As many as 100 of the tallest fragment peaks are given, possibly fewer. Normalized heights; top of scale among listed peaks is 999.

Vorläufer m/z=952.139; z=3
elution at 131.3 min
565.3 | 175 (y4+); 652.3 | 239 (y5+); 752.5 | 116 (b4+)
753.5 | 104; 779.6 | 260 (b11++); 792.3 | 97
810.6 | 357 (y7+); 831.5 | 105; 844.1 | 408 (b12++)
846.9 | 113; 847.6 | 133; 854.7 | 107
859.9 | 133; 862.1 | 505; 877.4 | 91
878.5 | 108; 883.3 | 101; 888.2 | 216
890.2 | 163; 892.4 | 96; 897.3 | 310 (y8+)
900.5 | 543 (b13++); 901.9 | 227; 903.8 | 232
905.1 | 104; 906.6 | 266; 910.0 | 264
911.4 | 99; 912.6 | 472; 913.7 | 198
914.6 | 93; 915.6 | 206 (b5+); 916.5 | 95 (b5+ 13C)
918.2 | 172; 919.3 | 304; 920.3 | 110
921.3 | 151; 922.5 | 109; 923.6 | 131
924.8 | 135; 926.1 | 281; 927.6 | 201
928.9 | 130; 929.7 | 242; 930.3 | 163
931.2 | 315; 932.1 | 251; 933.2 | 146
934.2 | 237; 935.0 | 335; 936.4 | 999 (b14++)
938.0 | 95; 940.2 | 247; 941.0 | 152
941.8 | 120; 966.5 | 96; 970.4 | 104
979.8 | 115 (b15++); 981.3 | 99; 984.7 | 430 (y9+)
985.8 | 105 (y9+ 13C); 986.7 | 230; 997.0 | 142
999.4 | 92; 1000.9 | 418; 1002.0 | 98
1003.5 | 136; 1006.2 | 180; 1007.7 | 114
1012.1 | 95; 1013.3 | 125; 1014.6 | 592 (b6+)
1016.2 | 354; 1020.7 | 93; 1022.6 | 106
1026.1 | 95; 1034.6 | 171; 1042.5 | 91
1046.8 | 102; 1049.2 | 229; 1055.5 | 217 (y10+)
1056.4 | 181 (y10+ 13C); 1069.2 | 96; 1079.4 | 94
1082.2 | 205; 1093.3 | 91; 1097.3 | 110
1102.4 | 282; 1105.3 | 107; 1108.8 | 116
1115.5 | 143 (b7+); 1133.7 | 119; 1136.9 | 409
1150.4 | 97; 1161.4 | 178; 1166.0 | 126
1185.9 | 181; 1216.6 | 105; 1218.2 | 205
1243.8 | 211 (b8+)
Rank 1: [TMT6plex]-PMFFYVTQGQEEIASSGTSYLNR, very strong
Elemental formula: C125[13C]4H193N30[15N]O40S | Bond coverage: 13 of 22 | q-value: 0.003 | Protein's organism: Homo sapiens | Measured neutral mass: 2853.395 Da | Stretches of unproven order: P1-F4, G9-E11, G17-T18, Y20-R23

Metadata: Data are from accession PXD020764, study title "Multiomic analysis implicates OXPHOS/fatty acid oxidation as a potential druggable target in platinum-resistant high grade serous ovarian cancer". The sample comes from Homo sapiens. Sample details: material: cells; health: high grade serous ovarian cancer; extract: acetyl-lysine peptide enrichment (acetylome); multiplexed conditions: cell line pairs (platinum-sensitive and resistant), carboplatin 8 h, 24 h or vehicle, plus bridge channel. Protein cleavage by trypsin. Instrument used: Orbitrap Fusion. Fragmentation used: CID. Expect fragment mass errors of up to 0.5 m/z.